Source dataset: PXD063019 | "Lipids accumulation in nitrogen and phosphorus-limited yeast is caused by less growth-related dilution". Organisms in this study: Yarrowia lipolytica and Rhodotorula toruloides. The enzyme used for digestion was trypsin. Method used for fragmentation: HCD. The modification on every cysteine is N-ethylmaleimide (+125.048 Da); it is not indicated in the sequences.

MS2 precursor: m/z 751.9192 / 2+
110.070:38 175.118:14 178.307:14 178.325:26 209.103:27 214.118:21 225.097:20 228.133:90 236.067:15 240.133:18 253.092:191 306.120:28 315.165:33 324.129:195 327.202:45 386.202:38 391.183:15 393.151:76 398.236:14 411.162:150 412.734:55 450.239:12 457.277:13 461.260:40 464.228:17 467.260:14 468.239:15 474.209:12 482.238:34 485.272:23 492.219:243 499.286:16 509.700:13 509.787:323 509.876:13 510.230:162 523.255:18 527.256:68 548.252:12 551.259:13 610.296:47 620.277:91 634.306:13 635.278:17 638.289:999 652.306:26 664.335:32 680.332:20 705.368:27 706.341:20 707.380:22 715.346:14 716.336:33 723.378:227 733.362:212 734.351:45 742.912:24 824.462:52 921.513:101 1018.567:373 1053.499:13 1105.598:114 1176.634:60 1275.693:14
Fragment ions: 175.118 (y1), 824.462 (y8), 412.734 (y8^2+), 921.513 (y9), 461.260 (y9^2+), 1018.567 (y10), 509.787 (y10^2+), 1105.598 (y11), 1176.634 (y12), 1275.693 (y13), 228.133 (b2), 327.202 (b3), 398.236 (b4), 485.272 (b5), 467.260 (b5-H2O), 468.239 (b5-NH3), 457.277 (a5), 742.912 (parent-H2O^2+)
Candidates, best first:
  LNVASPPPPTTPGVR [99%]
Modifications: none | Precursor error: -1.0 ppm | Share of listed intensity explained: 29% | Bond coverage: 7 of 14 | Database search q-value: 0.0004 | Protein match: BY PROTMAP: gi|472581915|gb|EMS19623.1| kinesin family member 20/23 [Rhodosporidium toruloides NP11] gi|647394960|emb|CDR36196.1| RHTO0S01e16358g1_1 [Rhodosporidium toruloides] (FGENESH: predicted gene_1.748, A0A0K3C8F1) | Protein's organism: Rhodotorula toruloides | Precursor neutral mass: 1501.824 Da | Stretches of unproven order: L1-N2, P8-V14